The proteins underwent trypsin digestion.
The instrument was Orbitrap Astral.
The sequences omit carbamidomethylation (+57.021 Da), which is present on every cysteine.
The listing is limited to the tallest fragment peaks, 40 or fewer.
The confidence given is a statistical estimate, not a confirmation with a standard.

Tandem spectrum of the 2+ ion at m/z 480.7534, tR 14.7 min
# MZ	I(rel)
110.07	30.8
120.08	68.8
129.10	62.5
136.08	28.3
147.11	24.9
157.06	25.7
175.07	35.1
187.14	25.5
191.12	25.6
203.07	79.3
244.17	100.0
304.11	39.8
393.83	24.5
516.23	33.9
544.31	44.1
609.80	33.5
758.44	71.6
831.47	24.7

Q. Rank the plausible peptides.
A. SDTLNSVPK
P(correct): 0.99

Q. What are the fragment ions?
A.
ion	m/z
y2	244.17
b2	203.07
y7	758.44
y1-H2O	129.10
y5	544.31
b3	304.11
a2	175.07
y1	147.11

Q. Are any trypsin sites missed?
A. Count: 0.

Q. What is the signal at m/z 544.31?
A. The signal at m/z 544.31 corresponds to y5, namely the last 5 residues (NSVPK), charge 1+.

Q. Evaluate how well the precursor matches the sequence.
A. We calculate m/z 480.7535, so the error is -0.1 ppm.

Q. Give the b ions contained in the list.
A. b2 and b3.